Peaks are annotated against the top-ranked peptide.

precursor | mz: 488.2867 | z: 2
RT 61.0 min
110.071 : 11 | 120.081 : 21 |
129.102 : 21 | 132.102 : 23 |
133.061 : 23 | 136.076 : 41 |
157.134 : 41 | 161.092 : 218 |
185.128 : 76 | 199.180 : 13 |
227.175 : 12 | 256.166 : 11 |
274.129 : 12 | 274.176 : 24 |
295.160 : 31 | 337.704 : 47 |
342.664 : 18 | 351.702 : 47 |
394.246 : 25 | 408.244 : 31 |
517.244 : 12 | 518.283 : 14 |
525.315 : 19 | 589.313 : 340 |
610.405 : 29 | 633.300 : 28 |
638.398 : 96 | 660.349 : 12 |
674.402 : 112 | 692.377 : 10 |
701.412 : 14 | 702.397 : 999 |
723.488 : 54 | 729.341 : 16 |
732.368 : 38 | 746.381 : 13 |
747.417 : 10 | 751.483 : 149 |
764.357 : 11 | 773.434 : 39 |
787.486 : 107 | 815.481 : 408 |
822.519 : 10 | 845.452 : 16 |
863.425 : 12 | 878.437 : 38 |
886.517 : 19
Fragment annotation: 702.397 [b6], 815.481 [b7], 589.313 [b5], 161.092 [y2], 751.483 [b7-CH4SO], 674.402 [a6], 787.486 [a7], 638.398 [b6-CH4SO], 185.128 [internal IA], 351.702 [b6++], 157.134 [internal IA-CO], 295.160 [b5++], 408.244 [b7++], 274.176 [y3], 886.517 [b8], 525.315 [b5-CH4SO], 199.180 [internal IL-CO], 227.175 [internal IL], 256.166 [y3-H2O], 822.519 [b8-CH4SO]
Assignment: M(ox)RTIAILAA
Reliability: toss-up, 50%
Lower-ranked matches: M(ox)RTLAILAA (toss-up, 50%)
I/L variants: identical fragment masses.
Neutral mass: 974.559 Da

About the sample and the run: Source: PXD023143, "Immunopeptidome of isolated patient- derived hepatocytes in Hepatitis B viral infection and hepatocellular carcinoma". Organism of origin: Homo sapiens. Sample details: extract: HLA-I bound peptides (immunoprecipitation). No protease was used to prepare these peptides. Spectra were recorded on Orbitrap Fusion Lumos using HCD fragmentation.